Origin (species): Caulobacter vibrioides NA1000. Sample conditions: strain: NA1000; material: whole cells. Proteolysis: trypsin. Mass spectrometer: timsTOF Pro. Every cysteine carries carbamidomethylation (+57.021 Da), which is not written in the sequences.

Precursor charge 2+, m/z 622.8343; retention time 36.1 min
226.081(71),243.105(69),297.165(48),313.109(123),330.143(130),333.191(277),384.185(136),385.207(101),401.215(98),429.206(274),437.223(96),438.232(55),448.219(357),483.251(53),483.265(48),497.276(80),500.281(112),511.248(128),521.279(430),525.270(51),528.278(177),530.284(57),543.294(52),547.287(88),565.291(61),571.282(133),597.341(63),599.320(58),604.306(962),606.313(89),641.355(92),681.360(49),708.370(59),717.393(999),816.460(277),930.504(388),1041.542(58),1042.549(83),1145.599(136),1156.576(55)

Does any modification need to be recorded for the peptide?
No modifications to list.

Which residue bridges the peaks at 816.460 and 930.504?
Delta = 114.044; match: asparagine (N) (residue mass 114.043).

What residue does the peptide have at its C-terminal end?
It is lysine (K).

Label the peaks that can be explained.
333.191 y2 +WK, 448.219 y3 +D, 547.287 y4 +V, 604.306 y5 +G, 717.393 y6 +L, 816.460 y7 +V, 930.504 y8 +N, 1145.599 y10 +SQ, 429.206 b4, 528.278 b5 +V, 641.355 b6 +L, 1041.542 y9-NH3, 511.248 b5-NH3, 681.360 b7-NH3, 401.215 a4, 500.281 a5, 330.143 internal SQN, 385.207 internal LGVD

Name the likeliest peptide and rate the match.
VSQNVLGVDWK
Probability: 0.99

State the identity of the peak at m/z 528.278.
The peak at m/z 528.278 is the ion b5, which here means the first 5 residues (VSQNV), charge 1+.

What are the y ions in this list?
y2, y3, y4, y5, y6, y7, y8 and y10.

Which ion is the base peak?
m/z 717.393 is y6: the last 6 residues (LGVDWK), charge 1+.